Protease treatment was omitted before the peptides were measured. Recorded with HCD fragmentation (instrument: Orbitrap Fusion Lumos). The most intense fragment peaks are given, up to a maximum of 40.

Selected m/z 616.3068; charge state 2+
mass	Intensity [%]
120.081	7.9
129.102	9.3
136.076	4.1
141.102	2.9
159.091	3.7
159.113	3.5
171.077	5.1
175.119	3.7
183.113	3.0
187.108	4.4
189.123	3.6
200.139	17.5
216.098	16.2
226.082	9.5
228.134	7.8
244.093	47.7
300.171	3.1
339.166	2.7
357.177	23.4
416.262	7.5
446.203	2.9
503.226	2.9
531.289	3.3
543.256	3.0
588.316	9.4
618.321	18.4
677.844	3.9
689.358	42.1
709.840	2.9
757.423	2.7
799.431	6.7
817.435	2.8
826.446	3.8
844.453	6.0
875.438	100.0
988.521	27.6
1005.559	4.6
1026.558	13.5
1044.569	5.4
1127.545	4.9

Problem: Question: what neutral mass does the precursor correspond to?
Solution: In daltons, 1230.599, from (m/z − 1.00728) × 2.

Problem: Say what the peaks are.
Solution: 175.119 (y1); 416.262 (y3); 531.289 (y4); 618.321 (y5); 689.358 (y6); 875.438 (y7); 988.521 (y8); 244.093 (b2); 357.177 (b3); 543.256 (b4); 226.082 (b2-H2O); 339.166 (b3-H2O); 216.098 (a2); 300.171 (internal IW); 159.091 (immonium W)

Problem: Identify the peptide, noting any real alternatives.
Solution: NEIWASDQIR
Confidence in the match: 99%

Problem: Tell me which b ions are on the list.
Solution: b2, b3 and b4.

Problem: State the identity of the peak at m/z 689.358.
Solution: m/z 689.358 is assigned as y6, that is, the last 6 residues (ASDQIR), charge 1+.

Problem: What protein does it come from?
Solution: Trifunctional enzyme subunit alpha, mitochondrial (HADHA, P40939), residues 77 to 86.